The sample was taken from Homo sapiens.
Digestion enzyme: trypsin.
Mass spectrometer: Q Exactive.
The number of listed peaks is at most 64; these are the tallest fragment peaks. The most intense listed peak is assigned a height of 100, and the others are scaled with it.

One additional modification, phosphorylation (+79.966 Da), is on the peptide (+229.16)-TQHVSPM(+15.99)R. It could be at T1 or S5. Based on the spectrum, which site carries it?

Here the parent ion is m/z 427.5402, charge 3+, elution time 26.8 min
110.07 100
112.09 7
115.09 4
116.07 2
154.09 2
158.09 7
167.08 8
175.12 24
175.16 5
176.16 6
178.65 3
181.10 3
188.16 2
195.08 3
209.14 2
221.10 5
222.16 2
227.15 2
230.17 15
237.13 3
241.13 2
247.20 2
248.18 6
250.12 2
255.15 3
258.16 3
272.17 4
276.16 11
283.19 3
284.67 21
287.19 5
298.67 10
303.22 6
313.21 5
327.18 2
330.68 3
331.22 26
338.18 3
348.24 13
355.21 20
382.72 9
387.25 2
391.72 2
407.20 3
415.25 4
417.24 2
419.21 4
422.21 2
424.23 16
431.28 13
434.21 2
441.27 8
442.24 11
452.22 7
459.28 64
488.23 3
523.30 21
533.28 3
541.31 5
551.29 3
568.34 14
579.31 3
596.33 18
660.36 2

Looking at b1 at 331.22, b2 at 459.28 and b3 at 596.33, the match is with S5, not with T1. S5 carries the modification: (+229.16)-TQHVS(+79.97)PM(+15.99)R.

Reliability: high
Fragment matches: 175.12 is y1, 419.21 is y3, 331.22 is b1, 459.28 is b2, 596.33 is b3, 298.67 is b3²⁺, 158.09 is y1-NH3, 258.16 is y2-CH4SO, 355.21 is y3-CH4SO, 488.23 is y4-H3PO4, 441.27 is b2-H2O, 579.31 is b3-NH3, 382.72 is b5-H3PO4²⁺, 303.22 is a1, 431.28 is a2, 568.34 is a3, 209.14 is internal-HV-CO, 237.13 is internal-HV, 110.07 is immonium H, 112.09 is immonium R-NH3, 230.17 is whole tag